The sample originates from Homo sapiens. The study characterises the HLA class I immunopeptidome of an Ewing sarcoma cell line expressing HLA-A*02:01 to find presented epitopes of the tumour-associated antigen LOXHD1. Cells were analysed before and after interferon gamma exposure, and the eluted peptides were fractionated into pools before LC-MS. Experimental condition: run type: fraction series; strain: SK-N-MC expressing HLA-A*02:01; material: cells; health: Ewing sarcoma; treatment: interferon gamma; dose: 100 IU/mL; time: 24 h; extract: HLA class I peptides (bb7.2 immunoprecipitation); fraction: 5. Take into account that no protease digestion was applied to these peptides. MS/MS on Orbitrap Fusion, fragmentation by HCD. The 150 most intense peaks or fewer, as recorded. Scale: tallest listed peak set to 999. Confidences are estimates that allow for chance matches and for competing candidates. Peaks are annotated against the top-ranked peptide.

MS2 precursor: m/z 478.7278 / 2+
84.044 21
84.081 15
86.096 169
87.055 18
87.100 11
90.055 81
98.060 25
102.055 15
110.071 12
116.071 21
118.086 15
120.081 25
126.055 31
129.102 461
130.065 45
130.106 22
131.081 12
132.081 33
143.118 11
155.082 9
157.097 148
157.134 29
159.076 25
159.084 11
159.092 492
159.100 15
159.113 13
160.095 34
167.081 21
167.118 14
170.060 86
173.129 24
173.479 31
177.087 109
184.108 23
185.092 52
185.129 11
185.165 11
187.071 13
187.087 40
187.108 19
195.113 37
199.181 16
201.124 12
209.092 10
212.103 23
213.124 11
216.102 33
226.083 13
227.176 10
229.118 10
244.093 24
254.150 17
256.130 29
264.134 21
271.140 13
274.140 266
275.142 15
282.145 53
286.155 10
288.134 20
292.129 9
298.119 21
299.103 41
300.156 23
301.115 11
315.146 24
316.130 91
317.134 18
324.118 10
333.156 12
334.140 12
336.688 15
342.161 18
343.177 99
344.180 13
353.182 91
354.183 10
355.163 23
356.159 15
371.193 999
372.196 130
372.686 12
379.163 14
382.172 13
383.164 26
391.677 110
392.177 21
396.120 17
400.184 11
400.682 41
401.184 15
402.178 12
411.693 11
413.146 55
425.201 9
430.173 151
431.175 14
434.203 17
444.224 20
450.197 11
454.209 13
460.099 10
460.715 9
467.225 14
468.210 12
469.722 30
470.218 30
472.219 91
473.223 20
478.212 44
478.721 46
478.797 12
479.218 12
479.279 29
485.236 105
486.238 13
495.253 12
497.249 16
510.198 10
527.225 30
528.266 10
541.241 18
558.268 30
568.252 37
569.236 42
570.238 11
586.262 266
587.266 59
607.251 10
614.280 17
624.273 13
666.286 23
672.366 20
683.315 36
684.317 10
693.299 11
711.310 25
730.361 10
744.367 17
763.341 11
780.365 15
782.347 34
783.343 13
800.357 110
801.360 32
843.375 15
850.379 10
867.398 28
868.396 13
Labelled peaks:
371.193 → y4
159.092 → imm W
129.102 → a2
274.140 → y3
586.262 → b5
430.173 → internal-WEN
157.097 → b2
372.196 → y4 isotope
800.357 → y7
177.087 → y2
485.236 → y5
343.177 → b3
316.130 → internal-WE
472.219 → b4
353.182 → y4-H2O
90.055 → y1
587.266 → b5 isotope
282.145 → internal-PPS
185.092 → internal-PS
569.236 → b5-NH3
195.113 → internal-PP
568.252 → b5-H2O
683.315 → b6
160.095 → imm W isotope
782.347 → y7-H2O
801.360 → y7 isotope
527.225 → internal-WENP
558.268 → a5
470.218 → precursor-NH3++
469.722 → precursor-H2O++
256.130 → y3-H2O
867.398 → b8
159.076 → y2-H2O
244.093 → internal-EN
666.286 → b6-NH3
184.108 → internal-NP-CO
212.103 → internal-NP
130.106 → a2 isotope
84.044 → imm E-H2O
264.134 → internal-PPS-H2O
298.119 → internal-WE-H2O
167.081 → internal-PS-H2O
444.224 → a4
473.223 → b4 isotope
288.134 → internal-WE-CO
317.134 → internal-WE isotope
87.055 → imm N
614.280 → y6
275.142 → y3 isotope
102.055 → imm E
780.365 → b7
167.118 → internal-PP-CO
431.175 → internal-WEN isotope
467.225 → y5-H2O
486.238 → y5 isotope
868.396 → b8 isotope
454.209 → b4-H2O
783.343 → y7-H2O isotope
226.083 → internal-EN-H2O
344.180 → b3 isotope
468.210 → y5-NH3
763.341 → b7-NH3
570.238 → b5-NH3 isotope
850.379 → b8-NH3
354.183 → y4-H2O isotope
684.317 → b6 isotope
286.155 → internal-VW
Interpretation: GVWENPPSA
ID confidence: 99%
Modified residues: none
Precursor error: +1.2 ppm
Cleavages seen: 7 of 8
Protein: Vasculin-like protein 1 (GPBP1L1, Q9HC44)
Species: Homo sapiens
Measured neutral mass: 955.441 Da